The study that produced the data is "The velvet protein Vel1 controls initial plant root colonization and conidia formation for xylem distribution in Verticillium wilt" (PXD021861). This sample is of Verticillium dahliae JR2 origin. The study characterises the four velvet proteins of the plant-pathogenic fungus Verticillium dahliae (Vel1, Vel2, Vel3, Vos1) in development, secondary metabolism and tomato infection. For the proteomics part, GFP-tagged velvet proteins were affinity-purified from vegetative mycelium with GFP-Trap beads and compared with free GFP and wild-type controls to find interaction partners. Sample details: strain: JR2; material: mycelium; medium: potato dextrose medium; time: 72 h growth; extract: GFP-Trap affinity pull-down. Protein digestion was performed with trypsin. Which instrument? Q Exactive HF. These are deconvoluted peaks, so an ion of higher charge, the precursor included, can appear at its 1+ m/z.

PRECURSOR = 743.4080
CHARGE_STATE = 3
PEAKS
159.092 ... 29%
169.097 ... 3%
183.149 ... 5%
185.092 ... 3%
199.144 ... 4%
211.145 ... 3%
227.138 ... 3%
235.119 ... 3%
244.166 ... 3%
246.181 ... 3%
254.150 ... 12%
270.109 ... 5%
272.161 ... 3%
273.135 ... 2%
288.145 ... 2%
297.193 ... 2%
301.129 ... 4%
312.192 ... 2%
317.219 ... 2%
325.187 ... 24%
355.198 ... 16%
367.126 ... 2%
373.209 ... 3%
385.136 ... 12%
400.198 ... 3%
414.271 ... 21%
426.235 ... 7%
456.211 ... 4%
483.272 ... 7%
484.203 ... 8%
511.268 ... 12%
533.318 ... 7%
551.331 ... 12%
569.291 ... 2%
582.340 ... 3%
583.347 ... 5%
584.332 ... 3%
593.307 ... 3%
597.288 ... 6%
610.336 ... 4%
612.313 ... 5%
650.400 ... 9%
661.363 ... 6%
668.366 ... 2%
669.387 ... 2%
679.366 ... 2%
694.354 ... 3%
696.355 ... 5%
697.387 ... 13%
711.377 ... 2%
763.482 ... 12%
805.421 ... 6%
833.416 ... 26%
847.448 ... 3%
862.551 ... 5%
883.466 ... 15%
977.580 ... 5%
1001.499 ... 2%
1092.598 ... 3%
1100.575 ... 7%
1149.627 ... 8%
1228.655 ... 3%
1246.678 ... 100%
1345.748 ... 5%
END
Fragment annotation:
ion	m/z
y2	246.181
y3	317.219
y4	414.271
y5	551.331
y6	650.400
y7	763.482
y8	862.551
y9	977.580
y10	1092.598
y11	1149.627
y12	1246.678
y13	1345.748
b2	272.161
b3	373.209
b5	583.347
b6	697.387
b7	883.466
b2-H2O	254.150
b3-H2O	355.198
a2	244.166
internal PA	169.097
internal PI-CO	183.149
internal PI	211.145
internal HP	235.119
internal PGD	270.109
internal NW-CO	273.135
internal NW	301.129
internal TPI	312.192
internal PIN	325.187
internal PGDD	385.136
internal NWV	400.198
internal TPIN	426.235
internal PGDDV	484.203
internal PINW	511.268
internal PGDDVI	597.288
internal PINWV	610.336
Imm-W	159.092
Interpretation: [+57.0215]-ITTPINWVPGDDVIVHPAVK
Conf.: 75%
Measured neutral mass: 2227.202 Da